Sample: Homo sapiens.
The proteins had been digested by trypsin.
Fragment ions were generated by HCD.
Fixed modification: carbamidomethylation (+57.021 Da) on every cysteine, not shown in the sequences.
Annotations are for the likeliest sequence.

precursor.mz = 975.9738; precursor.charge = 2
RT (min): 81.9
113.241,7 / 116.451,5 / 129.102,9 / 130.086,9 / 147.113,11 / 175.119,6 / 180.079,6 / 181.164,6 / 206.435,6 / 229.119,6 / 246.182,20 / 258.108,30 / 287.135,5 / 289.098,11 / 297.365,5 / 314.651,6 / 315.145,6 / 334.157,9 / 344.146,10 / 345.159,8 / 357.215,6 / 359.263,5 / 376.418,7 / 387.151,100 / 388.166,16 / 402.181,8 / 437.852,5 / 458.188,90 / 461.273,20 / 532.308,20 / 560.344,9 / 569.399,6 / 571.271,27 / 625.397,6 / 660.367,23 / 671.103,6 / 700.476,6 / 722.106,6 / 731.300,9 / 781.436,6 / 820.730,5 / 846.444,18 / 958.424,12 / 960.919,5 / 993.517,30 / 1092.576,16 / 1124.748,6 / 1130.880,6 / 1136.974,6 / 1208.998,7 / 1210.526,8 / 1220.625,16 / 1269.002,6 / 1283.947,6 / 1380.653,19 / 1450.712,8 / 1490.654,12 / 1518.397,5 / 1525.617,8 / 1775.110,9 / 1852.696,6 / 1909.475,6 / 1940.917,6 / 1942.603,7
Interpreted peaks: 147.113: y1 +K, 246.182: y2 +V, 461.273: y4 +SQ, 532.308: y5 +A, 660.367: y6 +Q, 846.444: y7 +W, 993.517: y8 +F, 1092.576: y9 +V, 1220.625: y10 +Q, 1380.653: y11 +C, 258.108: b2 +(+43.01)-DV, 387.151: b3 +E, 458.188: b4 +A, 571.271: b5 +L, 731.300: b6 +C, 958.424: b8 +QV, 1490.654: b12, 129.102: y1-H2O, 130.086: y1-NH3, 357.215: y3-NH3, 229.119: int VE, 287.135: int QAS, 289.098: int CQ, 315.145: int WQ, 334.157: int FW, 345.159: int ALC, 388.166: int CQV, 402.181: int LCQ
Best match: (+43.01)-DVEALCQVFWQASQVK
How sure: firm
Modifications: carbamylation on the N-terminus; Chemical formula: C86H131N23O27S; Mass error: +1.3 ppm; Intensity explained: 71%; Cleavages seen: 13 of 15; Species: Homo sapiens; Precursor neutral mass: 1949.933 Da